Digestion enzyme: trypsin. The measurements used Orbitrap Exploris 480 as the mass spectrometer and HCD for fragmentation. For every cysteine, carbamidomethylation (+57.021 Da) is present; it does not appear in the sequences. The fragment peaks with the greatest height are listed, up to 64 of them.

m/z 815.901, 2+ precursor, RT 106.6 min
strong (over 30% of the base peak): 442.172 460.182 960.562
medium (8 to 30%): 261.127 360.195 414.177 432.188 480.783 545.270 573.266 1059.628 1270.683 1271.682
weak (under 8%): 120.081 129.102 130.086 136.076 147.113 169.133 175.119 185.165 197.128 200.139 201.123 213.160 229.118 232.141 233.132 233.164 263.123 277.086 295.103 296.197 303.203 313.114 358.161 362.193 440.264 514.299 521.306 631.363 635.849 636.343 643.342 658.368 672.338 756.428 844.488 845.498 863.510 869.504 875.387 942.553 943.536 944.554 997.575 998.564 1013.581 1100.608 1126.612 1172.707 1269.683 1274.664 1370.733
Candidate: DLEM(+15.99)EQIIEPLER
Est. probability: 0.90
Chemical formula: C69H115N17O26S | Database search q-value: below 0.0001 | Neutral mass: 1629.787 Da | Residues the ladder does not order: D1-L2, P10-E12
Identified fragments:
175.119 → y1
514.299 → y4
643.342 → y5
756.428 → y6
869.504 → y7
997.575 → y8
1126.612 → y9
229.118 → b2
358.161 → b3
875.387 → b7
201.123 → a2